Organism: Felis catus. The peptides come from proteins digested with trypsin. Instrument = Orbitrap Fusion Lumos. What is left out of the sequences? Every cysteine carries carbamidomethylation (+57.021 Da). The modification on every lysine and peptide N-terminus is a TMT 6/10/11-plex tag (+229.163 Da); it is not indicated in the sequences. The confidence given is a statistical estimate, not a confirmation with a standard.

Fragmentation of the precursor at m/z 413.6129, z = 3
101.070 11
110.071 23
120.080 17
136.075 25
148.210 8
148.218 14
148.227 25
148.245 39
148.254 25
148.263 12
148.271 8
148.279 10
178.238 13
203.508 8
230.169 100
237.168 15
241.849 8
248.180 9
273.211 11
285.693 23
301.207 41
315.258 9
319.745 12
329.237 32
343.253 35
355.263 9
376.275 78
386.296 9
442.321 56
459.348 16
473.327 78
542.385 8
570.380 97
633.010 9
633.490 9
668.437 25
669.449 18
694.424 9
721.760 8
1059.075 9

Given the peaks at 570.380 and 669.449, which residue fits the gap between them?
Spacing 99.069 -> valine (V), residue mass 99.068.

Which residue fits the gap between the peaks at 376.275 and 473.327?
Delta = 97.052; match: proline (P) (residue mass 97.053).

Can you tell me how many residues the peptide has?
7 residues.

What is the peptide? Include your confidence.
VIQVPPK
How sure: confident

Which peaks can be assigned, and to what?
376.275 -> y1, 473.327 -> y2, 237.168 -> y2^2+, 285.693 -> y3^2+, 329.237 -> b1, 442.321 -> b2, 570.380 -> b3, 669.449 -> b4, 542.385 -> a3, 101.070 -> Q immonium, 230.169 -> tag ion

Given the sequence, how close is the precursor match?
The error is +0.4 ppm, given a calculated m/z of 413.6127.

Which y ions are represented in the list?
y1, y2 and y3.

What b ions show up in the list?
b1, b2, b3 and b4.